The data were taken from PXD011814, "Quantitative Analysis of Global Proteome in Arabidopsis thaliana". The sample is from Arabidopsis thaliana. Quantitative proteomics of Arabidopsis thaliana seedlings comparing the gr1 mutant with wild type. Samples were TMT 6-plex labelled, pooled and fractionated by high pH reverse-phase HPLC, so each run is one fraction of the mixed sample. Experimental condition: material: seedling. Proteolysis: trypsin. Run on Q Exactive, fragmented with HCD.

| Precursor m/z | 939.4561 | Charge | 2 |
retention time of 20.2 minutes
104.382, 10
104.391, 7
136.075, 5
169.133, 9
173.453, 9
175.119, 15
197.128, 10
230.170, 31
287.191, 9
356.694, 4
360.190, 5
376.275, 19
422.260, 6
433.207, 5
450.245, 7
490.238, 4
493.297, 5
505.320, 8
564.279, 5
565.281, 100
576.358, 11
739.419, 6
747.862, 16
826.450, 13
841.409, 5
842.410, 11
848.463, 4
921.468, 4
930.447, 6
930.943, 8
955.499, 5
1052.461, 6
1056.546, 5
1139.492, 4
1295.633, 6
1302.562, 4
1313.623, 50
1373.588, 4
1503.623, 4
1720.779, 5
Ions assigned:
| m/z | ion |
|---|---|
| 376.275 | y1 +K(tmt) |
| 505.320 | y2 +E |
| 576.358 | y3 +A |
| 739.419 | y4 +Y |
| 826.450 | y5 +S |
| 955.499 | y6 +E |
| 1056.546 | y7 +T |
| 1313.623 | y9 +PC(cam) |
| 287.191 | b1 +(tmt)-G |
| 565.281 | b3 +YD |
| 1052.461 | b7 |
| 1139.492 | b8 +S |
| 1302.562 | b9 +Y |
| 1373.588 | b10 +A |
| 1295.633 | y9-H2O |
| 422.260 | a2 |
| 930.447 | prec-H2O 2+ |
| 930.943 | prec-NH3 2+ |
| 136.075 | imm. Y |
| 230.170 | whole tag |
Interpretation: (tmt)-GYDPC(cam)TESYAEK(tmt)
Reliability: confident
Other contenders: none in contention
Modifications: a TMT 6/10/11-plex tag on the N-terminus, carbamidomethylation on C5 and a TMT 6/10/11-plex tag on K12
Theoretical neutral mass: 1876.8919 Da
Mass error: +3.1 ppm
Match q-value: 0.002
Neutral mass: 1876.898 Da
Specificity: one end was not made by the enzyme
Residues whose order the peaks leave open: Y2-D3, P4-C5